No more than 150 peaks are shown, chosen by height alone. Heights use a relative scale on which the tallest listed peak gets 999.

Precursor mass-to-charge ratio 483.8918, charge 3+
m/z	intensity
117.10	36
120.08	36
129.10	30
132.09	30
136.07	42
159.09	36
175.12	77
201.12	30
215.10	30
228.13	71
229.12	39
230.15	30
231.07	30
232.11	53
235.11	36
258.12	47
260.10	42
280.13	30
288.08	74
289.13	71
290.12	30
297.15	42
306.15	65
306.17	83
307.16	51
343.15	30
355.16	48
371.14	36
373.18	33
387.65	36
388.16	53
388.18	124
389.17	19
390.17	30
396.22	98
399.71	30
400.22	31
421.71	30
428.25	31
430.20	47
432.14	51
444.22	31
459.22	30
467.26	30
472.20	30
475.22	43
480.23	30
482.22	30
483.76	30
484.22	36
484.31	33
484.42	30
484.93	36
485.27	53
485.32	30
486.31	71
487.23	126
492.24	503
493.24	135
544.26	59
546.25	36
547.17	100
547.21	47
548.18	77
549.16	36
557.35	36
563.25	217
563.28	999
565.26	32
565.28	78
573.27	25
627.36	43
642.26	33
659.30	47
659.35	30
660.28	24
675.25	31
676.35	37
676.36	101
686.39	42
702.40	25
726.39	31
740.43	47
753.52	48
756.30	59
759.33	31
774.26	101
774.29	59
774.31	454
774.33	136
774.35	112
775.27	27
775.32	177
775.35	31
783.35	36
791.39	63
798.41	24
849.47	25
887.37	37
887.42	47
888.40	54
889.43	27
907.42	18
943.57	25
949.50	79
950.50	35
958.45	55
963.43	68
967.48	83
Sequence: VQC[Carbamidomethyl]VGDDIAWMR, probability 0.99
Modified residues: carbamidomethylation on C3
Theoretical neutral mass: 1448.6541 Da
Precursor error: -0.3 ppm
Backbone bonds with an ion: 10 of 11
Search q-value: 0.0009
Protein match: phosphoenolpyruvate carboxykinase (GTP) (PCK1, A0A095BVS7)
Organism: Schistosoma haematobium
Annotation: 159.09 is Imm-W; 175.12 is y1; 228.13 is b2; 232.11 is internal-C[Carbamidomethyl]V-CO; 260.10 is internal-C[Carbamidomethyl]V; 288.08 is internal-GDD; 289.13 is y2-NH3; 306.15 is y2; 371.14 is b3-NH3; 388.16 is b3; 475.22 is y3-NH3; 482.22 is y8^2; 487.23 is b4; 492.24 is y3; 493.24 is y3 iso1; 544.26 is b5; 546.25 is y4-NH3; 563.28 is y4; 642.26 is b6-NH3; 659.35 is y5-NH3; 676.36 is y5; 756.30 is b7-H2O; 774.31 is b7; 774.35 is y6-NH3; 775.35 is y6-NH3 iso1; 791.39 is y6; 888.40 is y7-H2O; 963.43 is y8

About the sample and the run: The sample is from Schistosoma haematobium. Experimental condition: strain: Egyptian strain. The proteins underwent trypsin digestion. Analysis was carried out on TripleTOF 5600.